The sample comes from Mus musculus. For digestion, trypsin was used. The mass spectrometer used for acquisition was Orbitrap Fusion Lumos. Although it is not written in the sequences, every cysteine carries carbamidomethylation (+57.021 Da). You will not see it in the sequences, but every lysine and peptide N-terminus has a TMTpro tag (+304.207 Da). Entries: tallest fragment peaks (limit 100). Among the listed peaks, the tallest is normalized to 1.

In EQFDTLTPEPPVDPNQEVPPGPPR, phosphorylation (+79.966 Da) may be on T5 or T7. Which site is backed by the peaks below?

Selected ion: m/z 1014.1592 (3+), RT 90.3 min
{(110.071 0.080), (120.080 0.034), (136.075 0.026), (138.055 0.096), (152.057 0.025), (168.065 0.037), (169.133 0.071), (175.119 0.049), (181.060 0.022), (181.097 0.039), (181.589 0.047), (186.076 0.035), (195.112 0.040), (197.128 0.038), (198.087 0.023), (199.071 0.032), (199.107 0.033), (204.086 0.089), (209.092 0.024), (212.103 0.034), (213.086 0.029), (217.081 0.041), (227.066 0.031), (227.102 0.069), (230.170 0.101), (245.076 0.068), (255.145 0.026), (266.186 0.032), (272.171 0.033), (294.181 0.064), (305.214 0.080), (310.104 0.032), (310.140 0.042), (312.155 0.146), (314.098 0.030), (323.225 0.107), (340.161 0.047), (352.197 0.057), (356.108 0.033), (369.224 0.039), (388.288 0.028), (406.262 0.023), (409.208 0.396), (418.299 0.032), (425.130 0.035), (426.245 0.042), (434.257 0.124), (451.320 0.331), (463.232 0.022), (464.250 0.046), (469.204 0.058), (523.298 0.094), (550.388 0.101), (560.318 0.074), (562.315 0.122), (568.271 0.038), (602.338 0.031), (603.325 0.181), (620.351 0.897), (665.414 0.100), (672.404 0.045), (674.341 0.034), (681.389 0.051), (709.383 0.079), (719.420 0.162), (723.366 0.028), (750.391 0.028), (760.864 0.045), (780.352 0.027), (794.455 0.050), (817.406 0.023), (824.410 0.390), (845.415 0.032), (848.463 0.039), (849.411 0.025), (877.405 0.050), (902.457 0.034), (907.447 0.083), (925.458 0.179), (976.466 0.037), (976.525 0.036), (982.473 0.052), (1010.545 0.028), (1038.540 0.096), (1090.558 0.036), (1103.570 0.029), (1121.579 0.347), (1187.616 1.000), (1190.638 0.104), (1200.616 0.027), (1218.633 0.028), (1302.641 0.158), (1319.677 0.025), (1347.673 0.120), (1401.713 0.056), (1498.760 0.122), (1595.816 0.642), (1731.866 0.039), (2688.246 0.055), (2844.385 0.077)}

It sits on T7: EQFDTLT[Phospho]PEPPVDPNQEVPPGPPR. What is seen for b5+ at 925.458 and b6+ at 1038.540 fits T7 and does not fit T5.

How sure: 0.99
Peak assignments: 175.119 y1+, 272.171 y2+, 369.224 y3+, 426.245 y4+, 523.298 y5+, 620.351 y6+, 719.420 y7+, 848.463 y8+, 976.525 y9+, 1090.558 y10+, 1187.616 y11+, 1302.641 y12+, 1401.713 y13+, 1498.760 y14+, 1595.816 y15+, 434.257 b1+, 562.315 b2+, 709.383 b3+, 824.410 b4+, 925.458 b5+, 1038.540 b6+, 255.145 y2-NH3+, 352.197 y3-NH3+, 603.325 y6-NH3+, 902.457 y17-H2O++, 907.447 b5-H2O+, 1121.579 b7-H3PO4+, 1218.633 b8-H3PO4+, 1347.673 b9-H3PO4+, 406.262 a1+, 681.389 a3+, 1010.545 a6+, 169.133 PV-CO internal, 195.112 PP internal, 197.128 PV internal, 199.071 DT-H2O internal, 199.107 PE-CO internal, 209.092 PE-H2O internal, 212.103 PN internal, 213.086 DP internal, 217.081 DT internal, 227.102 PE internal, 294.181 PPV internal, 312.155 PVD internal, 340.161 PNQ internal, 409.208 PPVD internal, 469.204 PNQE internal, 568.271 PNQEV internal, 120.080 immonium F, 305.214 intact tag